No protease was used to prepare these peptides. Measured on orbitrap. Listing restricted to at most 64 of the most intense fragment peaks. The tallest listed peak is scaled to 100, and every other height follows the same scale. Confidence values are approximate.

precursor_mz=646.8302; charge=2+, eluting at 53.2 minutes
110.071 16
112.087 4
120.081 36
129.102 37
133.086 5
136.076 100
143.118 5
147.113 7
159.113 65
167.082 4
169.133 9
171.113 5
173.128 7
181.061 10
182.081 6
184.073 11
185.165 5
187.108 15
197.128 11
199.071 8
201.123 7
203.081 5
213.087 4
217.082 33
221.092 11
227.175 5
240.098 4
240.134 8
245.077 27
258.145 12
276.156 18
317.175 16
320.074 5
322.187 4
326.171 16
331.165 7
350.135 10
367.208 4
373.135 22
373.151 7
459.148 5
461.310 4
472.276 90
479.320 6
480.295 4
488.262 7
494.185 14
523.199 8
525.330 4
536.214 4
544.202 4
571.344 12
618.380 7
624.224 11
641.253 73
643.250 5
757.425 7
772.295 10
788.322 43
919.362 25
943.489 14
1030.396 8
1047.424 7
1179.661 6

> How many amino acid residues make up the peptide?
The peptide is 11 residues long.

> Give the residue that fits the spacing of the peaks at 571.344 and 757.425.
It works out to 186.081, which fits tryptophan (W) (residue mass 186.079).

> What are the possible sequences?
1. SVYGEWVPVEK	very high

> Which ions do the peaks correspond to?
[(136.076, "immonium Y"), (472.276, "y4"), (159.113, "a2"), (129.102, "y1-H2O"), (276.156, "y2"), (326.171, "internal-PVE"), (187.108, "b2"), (943.489, "y8"), (258.145, "y2-H2O"), (571.344, "y5"), (350.135, "internal-YGE"), (757.425, "y6"), (147.113, "y1"), (373.151, "internal-GEW"), (536.214, "internal-YGEW")]

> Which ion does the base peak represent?
The ion immonium Y accounts for m/z 136.076: the immonium ion of tyrosine.